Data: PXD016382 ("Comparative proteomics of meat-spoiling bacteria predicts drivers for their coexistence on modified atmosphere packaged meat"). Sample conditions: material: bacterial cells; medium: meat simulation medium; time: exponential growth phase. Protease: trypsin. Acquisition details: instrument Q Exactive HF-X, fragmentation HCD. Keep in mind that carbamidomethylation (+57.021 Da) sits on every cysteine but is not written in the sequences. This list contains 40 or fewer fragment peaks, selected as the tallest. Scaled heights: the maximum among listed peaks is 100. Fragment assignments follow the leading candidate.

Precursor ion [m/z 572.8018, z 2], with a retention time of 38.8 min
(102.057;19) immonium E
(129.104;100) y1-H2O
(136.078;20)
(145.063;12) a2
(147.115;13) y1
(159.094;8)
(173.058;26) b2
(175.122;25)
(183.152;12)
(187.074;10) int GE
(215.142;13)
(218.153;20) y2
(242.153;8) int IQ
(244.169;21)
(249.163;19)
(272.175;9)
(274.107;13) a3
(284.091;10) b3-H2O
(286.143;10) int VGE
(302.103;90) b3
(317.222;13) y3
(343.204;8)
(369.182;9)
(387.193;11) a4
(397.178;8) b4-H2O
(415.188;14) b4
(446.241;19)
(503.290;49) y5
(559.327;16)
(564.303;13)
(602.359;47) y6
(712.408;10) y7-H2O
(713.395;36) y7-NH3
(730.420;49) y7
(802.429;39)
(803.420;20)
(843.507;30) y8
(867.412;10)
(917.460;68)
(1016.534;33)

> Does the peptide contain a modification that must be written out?
Yes, the peptide has deamidation on N1.

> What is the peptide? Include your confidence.
N[Deamidated]GEIQVGEVAK
Probability: 0.98
Other candidates: none close

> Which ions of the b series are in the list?
b2, b3 and b4.

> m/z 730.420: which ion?
The ion y7 accounts for m/z 730.420: the last 7 residues (QVGEVAK), charge 1+.

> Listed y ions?
y1, y2, y3, y5, y6, y7 and y8.

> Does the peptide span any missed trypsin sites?
None were missed.